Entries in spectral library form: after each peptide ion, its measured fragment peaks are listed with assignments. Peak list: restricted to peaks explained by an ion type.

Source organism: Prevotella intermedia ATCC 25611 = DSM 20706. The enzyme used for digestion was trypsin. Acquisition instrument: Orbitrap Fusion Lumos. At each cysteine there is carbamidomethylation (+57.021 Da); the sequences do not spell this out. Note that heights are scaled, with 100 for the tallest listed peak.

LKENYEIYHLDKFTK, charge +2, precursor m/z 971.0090
[129.102,100%] [y1-H2O];
[147.112,11%] [y1];
[242.186,20%] [b2];
[248.160,22%] [y2];
[371.228,19%] [b3];
[395.229,23%] [y3];
[407.156,14%] [int(ENY)];
[414.214,12%] [int(IYH)];
[523.324,28%] [y4];
[751.435,17%] [y6];
[888.494,31%] [y7];
[1051.558,29%] [y8];
[1164.640,17%] [y9];
[1293.686,16%] [y10];
[1699.837,11%] [y13]
Estimated probability: 0.99

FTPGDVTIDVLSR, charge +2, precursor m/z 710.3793
[120.081,9%] [immonium F];
[155.081,13%] [int(PG)];
[221.128,36%] [a2];
[270.109,56%] [int(PGD)];
[369.177,17%] [int(PGDV)];
[375.235,15%] [y3];
[474.303,25%] [y4];
[586.320,90%] [y11++];
[589.334,20%] [y5];
[702.414,48%] [y6];
[803.463,100%] [y7];
[902.529,41%] [y8];
[1017.557,30%] [y9];
[1074.580,55%] [y10];
[1171.630,57%] [y11]
Estimated probability: 0.99

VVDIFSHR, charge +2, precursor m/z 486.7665
[86.096,16%] [immonium L/I];
[110.071,12%] [immonium H];
[112.087,2%] [immonium R-NH3];
[120.080,5%] [immonium F];
[171.149,72%] [a2];
[175.119,15%] [y1];
[199.144,20%] [b2];
[201.123,12%] [int(DI-CO)];
[215.102,3%] [int(VD)];
[229.118,4%] [int(DI)];
[312.177,5%] [y2];
[314.171,22%] [b3];
[330.185,3%] [y5++];
[382.182,3%] [y3-NH3];
[387.698,5%] [y6++];
[399.210,17%] [y3];
[437.232,5%] [y7++];
[546.278,37%] [y4];
[659.361,26%] [y5];
[756.374,2%] [y6-H2O];
[757.363,5%] [y6-NH3];
[774.388,100%] [y6];
[873.455,12%] [y7]
Estimated probability: 0.99

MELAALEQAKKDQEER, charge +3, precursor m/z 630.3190
[104.052,23%] [immonium M];
[157.133,8%] [int(LA-CO)];
[175.119,14%] [y1];
[185.128,14%] [int(LA)];
[215.139,9%] [int(EL-CO)];
[233.095,65%] [a2];
[243.134,11%] [int(EL)];
[256.165,17%] [int(LAA)];
[261.090,87%] [b2];
[304.161,18%] [y2];
[314.171,7%] [int(ELA)];
[374.174,19%] [b3];
[385.208,9%] [int(ELAA)];
[557.781,9%] [y9-NH3++];
[561.263,24%] [y4];
[566.292,9%] [y9++];
[621.807,10%] [y10-H2O++];
[676.289,21%] [y5];
[687.354,34%] [y11++];
[722.873,60%] [y12++];
[749.884,7%] [y13-NH3++];
[758.391,90%] [y13++];
[804.384,33%] [y6];
[806.415,6%] [y14-NH3++];
[814.933,82%] [y14++];
[815.435,100%] [y14++ iso1];
[870.450,8%] [y15-H2O++];
[870.950,13%] [y15-NH3++];
[879.454,30%] [y15++];
[879.956,39%] [y15++ iso1];
[932.479,25%] [y7];
[1003.515,25%] [y8];
[1131.573,15%] [y9];
[1260.617,13%] [y10]
Estimated probability: 0.99